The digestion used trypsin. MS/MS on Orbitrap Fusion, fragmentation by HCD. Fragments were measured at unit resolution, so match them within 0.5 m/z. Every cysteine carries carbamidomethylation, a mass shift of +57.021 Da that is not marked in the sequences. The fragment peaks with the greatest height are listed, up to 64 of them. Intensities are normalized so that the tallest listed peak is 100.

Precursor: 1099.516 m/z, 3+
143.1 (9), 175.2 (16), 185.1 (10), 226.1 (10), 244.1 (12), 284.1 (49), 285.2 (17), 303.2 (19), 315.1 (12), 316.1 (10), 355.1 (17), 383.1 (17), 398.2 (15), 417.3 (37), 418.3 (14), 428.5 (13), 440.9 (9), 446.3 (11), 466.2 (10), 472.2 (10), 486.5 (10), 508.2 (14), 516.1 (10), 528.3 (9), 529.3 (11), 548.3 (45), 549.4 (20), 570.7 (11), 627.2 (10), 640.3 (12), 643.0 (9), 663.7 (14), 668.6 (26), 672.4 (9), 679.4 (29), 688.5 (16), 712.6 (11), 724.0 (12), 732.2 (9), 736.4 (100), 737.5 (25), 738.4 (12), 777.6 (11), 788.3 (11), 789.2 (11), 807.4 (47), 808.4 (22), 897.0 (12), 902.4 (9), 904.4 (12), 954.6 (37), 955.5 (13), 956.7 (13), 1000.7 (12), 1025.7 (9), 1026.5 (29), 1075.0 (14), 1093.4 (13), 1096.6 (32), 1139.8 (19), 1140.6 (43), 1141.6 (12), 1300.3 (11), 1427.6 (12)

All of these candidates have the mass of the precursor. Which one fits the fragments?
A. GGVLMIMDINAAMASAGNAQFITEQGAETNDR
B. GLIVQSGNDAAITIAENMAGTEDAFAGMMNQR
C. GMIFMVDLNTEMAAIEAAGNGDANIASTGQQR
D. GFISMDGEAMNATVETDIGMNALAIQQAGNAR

Answer: B
The number of matched b and y ions is 2 for A, 16 for B, 3 for C and 3 for D.

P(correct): 99%
Ion assignments:
a2 143.1
y1 175.2
b3 284.1
y2 303.2
y3 417.3
y3 iso1 418.3
y4 548.3
y4 iso1 549.4
y5 679.4
y6 736.4
y6 iso1 737.5
b16^2+ 777.6
y7 807.4
y7 iso1 808.4
y8 954.6
b11 1026.5
y10 1140.6
y10 iso1 1141.6
y13 1427.6